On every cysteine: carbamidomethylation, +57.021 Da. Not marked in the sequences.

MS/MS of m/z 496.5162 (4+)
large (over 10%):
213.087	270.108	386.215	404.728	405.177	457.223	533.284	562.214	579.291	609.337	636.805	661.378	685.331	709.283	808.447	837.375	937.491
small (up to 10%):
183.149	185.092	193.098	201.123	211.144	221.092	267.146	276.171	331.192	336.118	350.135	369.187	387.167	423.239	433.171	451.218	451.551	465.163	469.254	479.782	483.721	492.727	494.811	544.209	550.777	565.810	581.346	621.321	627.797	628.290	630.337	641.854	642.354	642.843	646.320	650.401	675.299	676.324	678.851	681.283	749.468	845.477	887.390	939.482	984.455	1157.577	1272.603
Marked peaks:
y6-NH3 2+: 386.215
y7 2+: 423.239
y8 2+: 479.782
y10 2+: 565.810
b5-H2O: 609.337
y11-H2O 2+: 621.321
y11 2+: 630.337
y5-H2O: 642.354
y12 2+: 678.851
y7: 845.477
Suggested sequence: EDLRLPEGDLGKEIE[+14.0157]QK, doubtful, 20%; else EDLRLPEGDLGKE[+14.0157]IEQK, doubtful, 20%
The site of the modification is ambiguous.
Observed mass: 1982.036 Da

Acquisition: Material from Homo sapiens was analysed. Sample conditions: health: colorectal cancer. Proteins were subjected to digestion with trypsin. The measurements used Q Exactive as the mass spectrometer and HCD for fragmentation.